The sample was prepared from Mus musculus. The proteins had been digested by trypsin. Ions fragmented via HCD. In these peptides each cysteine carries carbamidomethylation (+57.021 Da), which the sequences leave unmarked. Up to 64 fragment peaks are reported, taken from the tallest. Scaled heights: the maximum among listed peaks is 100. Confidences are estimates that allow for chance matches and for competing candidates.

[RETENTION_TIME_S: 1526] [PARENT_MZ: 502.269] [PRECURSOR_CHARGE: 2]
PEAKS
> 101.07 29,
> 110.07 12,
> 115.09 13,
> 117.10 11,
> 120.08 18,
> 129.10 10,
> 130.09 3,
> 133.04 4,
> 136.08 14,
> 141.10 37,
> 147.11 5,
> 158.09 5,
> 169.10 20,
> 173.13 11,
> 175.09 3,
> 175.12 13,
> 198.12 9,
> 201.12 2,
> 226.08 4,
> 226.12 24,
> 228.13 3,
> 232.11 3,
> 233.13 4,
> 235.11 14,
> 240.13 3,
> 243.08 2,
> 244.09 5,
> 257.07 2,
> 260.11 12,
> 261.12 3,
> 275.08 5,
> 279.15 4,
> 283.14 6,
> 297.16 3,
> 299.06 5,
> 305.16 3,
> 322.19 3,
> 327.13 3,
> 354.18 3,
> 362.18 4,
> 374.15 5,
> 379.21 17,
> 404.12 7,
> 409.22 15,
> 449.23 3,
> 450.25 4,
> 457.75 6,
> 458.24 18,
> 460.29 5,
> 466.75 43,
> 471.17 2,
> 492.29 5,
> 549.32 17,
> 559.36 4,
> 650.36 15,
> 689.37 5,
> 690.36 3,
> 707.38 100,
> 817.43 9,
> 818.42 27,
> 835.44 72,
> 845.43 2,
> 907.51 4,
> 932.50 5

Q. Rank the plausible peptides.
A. APQGTGLGFR (0.99)

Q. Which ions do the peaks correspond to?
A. Imm-Q at 101.07, Imm-F at 120.08, a2 at 141.10, y1-NH3 at 158.09, b2 at 169.10, y1 at 175.12, internal PQ-CO at 198.12, internal PQ at 226.12, internal GLG at 228.13, b3-H2O at 279.15, internal PQG at 283.14, b3 at 297.16, y2-NH3 at 305.16, y2 at 322.19, b4 at 354.18, y3-NH3 at 362.18, y3 at 379.21, y8-H2O++ at 409.22, y9-H2O++ at 457.75, y9-NH3++ at 458.24, y9++ at 466.75, y4 at 492.29, y5 at 549.32, y6 at 650.36, y7-H2O at 689.37, y7-NH3 at 690.36, y7 at 707.38, y8-H2O at 817.43, y8-NH3 at 818.42, y8 at 835.44, y9 at 932.50

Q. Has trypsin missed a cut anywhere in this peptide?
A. The peptide contains none.

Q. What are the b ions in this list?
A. b2, b3 and b4.

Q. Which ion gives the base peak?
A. The signal at m/z 707.38 corresponds to y7, namely the last 7 residues (GTGLGFR), charge 1+.

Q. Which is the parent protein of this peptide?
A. Alpha-2-HS-glycoprotein (Ahsg, P29699), residues 19 to 28.